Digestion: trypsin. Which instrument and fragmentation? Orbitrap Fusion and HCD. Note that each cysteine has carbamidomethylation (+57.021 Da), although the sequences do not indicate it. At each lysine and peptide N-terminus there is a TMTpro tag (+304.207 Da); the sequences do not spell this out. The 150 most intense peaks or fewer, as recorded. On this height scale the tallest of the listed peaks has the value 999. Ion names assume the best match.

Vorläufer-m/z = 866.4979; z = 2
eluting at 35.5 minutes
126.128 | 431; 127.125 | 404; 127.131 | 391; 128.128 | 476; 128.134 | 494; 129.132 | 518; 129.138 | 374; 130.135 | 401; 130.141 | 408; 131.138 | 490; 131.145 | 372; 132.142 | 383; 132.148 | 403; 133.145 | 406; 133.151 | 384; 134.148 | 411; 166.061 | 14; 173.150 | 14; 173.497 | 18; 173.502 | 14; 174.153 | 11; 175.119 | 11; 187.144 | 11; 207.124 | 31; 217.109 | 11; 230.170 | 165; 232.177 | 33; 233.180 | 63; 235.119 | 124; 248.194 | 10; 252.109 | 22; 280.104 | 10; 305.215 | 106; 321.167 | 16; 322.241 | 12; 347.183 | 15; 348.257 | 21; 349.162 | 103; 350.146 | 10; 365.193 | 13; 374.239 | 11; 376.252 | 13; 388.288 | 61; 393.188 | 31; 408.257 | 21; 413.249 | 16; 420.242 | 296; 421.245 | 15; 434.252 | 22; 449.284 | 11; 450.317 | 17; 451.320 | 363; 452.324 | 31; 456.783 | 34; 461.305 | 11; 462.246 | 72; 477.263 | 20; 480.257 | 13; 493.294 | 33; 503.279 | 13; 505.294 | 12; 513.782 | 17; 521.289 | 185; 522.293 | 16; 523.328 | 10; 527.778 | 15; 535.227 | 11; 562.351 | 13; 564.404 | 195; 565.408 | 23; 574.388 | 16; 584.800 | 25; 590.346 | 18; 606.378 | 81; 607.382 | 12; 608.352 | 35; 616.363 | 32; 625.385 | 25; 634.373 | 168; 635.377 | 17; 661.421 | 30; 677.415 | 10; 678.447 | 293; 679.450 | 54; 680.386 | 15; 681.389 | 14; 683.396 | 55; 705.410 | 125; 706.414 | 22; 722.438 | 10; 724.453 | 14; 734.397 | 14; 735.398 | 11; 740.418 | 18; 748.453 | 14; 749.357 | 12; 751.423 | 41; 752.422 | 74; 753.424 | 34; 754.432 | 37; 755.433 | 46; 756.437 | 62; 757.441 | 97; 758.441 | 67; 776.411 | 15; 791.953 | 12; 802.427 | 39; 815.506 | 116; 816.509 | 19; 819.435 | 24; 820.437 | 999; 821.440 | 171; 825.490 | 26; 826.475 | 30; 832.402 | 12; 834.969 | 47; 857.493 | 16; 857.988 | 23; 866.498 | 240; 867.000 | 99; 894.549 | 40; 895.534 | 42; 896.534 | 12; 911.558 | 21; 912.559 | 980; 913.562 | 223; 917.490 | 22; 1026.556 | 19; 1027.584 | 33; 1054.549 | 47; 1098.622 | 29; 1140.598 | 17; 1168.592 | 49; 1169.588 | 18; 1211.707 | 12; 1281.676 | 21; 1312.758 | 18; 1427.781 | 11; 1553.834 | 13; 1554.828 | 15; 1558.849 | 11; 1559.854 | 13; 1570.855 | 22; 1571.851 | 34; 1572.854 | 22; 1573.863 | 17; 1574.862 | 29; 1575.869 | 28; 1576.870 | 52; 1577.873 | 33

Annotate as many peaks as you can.
451.320 y1 +K, 564.404 y2 +L, 678.447 y3 +N, 815.506 y4 +H, 912.559 y5 +P, 456.783 y5++, 1027.584 y6 +D, 1098.622 y7 +A, 1211.707 y8 +I, 1312.758 y9 +T, 420.242 b1 +D, 521.289 b2 +T, 634.373 b3 +I, 705.410 b4 +A, 820.437 b5 +D, 917.490 b6 +P, 1054.549 b7 +H, 527.778 b7++, 1168.592 b8 +N, 584.800 b8++, 1281.676 b9 +L, 661.421 y3-NH3, 895.534 y5-NH3, 505.294 y6-H2O++, 503.279 b2-H2O, 616.363 b3-H2O, 802.427 b5-H2O, 493.294 a2, 606.378 a3, 677.415 a4, 1026.556 a7, 1140.598 a8, 857.493 precursor-H2O++, 857.988 precursor-NH3++, 866.498 precursor++, 207.124 internal PH-CO, 235.119 internal PH, 252.109 internal HN, 349.162 internal PHN, 350.146 internal DPH, 365.193 internal HNL, 462.246 internal PHNL, 305.215 cleaved tag, 126.128 reporter, 127.125 reporter, 127.131 reporter, 128.128 reporter, 128.134 reporter, 129.132 reporter, 129.138 reporter, 130.135 reporter, 130.141 reporter, 131.138 reporter, 131.145 reporter, 132.142 reporter, 132.148 reporter, 133.145 reporter, 133.151 reporter, 134.148 reporter, 421.245 b1 13C, 452.324 y1 13C, 522.293 b2 13C, 565.408 y2 13C, 607.382 a3 13C, 635.377 b3 13C, 679.450 y3 13C, 706.414 b4 13C, 816.509 y4 13C, 821.440 b5 13C, 867.000 precursor++ 13C, 896.534 y5-NH3 13C, 913.562 y5 13C, 1169.588 b8 13C

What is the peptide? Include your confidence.
DTIADPHNLK (99%)

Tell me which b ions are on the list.
b1, b2, b3, b4, b5, b6, b7, b8 and b9.

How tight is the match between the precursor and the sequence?
The error is 0.0 ppm relative to the theoretical m/z of 866.4979.

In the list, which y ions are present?
y1, y2, y3, y4, y5, y6, y7, y8 and y9.